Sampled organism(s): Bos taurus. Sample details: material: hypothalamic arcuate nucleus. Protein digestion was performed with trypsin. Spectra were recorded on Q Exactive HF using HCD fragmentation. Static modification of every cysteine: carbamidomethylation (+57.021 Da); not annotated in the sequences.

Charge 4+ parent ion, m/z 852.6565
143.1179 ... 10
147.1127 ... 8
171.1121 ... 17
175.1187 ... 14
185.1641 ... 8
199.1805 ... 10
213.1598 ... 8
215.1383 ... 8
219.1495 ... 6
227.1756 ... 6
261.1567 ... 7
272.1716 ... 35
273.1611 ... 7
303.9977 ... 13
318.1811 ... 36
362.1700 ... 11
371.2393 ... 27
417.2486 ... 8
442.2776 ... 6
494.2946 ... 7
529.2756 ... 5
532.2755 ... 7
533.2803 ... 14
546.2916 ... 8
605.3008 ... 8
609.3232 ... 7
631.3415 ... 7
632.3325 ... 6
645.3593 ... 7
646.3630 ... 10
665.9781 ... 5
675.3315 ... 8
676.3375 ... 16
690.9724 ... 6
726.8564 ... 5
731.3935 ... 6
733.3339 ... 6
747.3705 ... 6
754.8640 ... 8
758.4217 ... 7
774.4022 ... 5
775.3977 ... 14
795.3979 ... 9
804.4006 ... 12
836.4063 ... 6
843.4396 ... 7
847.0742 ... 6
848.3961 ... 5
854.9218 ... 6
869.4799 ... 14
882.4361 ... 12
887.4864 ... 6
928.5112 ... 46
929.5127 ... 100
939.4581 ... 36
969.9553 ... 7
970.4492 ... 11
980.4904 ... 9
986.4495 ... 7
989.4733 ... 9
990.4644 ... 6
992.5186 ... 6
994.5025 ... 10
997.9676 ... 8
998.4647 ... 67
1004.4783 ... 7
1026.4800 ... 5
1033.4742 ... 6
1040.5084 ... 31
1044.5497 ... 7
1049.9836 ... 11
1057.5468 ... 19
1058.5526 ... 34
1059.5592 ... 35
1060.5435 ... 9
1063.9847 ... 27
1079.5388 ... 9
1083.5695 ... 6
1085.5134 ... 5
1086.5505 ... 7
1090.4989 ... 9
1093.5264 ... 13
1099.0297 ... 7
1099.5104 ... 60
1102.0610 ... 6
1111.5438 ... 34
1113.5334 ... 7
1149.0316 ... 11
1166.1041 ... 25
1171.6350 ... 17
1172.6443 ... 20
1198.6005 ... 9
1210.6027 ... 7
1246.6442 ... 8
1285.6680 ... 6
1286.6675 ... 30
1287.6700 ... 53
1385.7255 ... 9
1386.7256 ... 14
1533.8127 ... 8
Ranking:
1. AGVLAGHDN(deam)RVSCLGVTDDGMAVATGSWDSFLK, probability 80%
Observed mass: 3406.597 Da
Ions assigned: 998.4647 [b20++], 1099.5104 [b22++], 939.4581 [y8], 1111.5438 [y10], 1040.5084 [y9], 1063.9847 [b21++], 1093.5264 [y10-H2O], 882.4361 [y7], 804.4006 [b16++], 1149.0316 [b23++], 970.4492 [y19-NH3++], 1090.4989 [b22-H2O++], 795.3979 [y6], 989.4733 [b20-H2O++], 754.8640 [b15++], 546.2916 [b11++], 147.1127 [y1], 494.2946 [y4], 1210.6027 [y11], 609.3232 [y5], 969.9553 [b19++], 632.3325 [y12-H2O++], 836.4063 [b9], 854.9218 [b17++], 733.3339 [b22+++], 1026.4800 [y20-H2O++], 726.8564 [y14-NH3++], 848.3961 [parent-NH3++++], 665.9781 [b20+++]